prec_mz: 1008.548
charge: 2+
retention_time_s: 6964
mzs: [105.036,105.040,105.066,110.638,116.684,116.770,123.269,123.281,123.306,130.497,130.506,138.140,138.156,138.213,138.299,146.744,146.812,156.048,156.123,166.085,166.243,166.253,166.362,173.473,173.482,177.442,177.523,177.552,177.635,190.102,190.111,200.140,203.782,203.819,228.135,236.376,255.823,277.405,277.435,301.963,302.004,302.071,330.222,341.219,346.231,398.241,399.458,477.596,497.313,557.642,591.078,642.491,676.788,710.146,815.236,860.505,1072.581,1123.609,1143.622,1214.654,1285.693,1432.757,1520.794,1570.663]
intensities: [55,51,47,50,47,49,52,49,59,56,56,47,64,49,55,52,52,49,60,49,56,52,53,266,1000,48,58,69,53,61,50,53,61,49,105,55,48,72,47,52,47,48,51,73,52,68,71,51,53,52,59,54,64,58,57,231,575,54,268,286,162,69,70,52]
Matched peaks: y7 (860.505); y9 (1072.581); y10 (1143.622); y11 (1214.654); y12 (1285.693); y13 (1432.757); b2 (228.135); b3 (341.219); b4 (398.241); b5 (497.313); a2 (200.140)
Interpretation: NLLGVSFAAAPDFPTQVLR, probability 0.99
Mods: none
Formula: C93H146N24O26
Calculated monoisotopic mass: 2015.0840 Da
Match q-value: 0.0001
From protein: Sulfate permease, putative (DVU_0053, Q72G10)
Position in protein: 217-235
Order not fixed by the main ion series: N1-L2, P11-D12, F13-R19

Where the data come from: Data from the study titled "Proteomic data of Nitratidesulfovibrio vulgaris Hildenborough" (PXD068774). The sample material stems from Nitratidesulfovibrio vulgaris str. Hildenborough. Recorded for this sample: strain: Hildenborough DSM 644; material: whole cell pellet; treatment: no sulfamethoxazole; dose: 0 µM; medium: hydrogen, acetate, sulfate; time: day 31, late stationary phase; extract: tryptic digest of crude extract. Enzyme: trypsin. Setup: Orbitrap Fusion, HCD.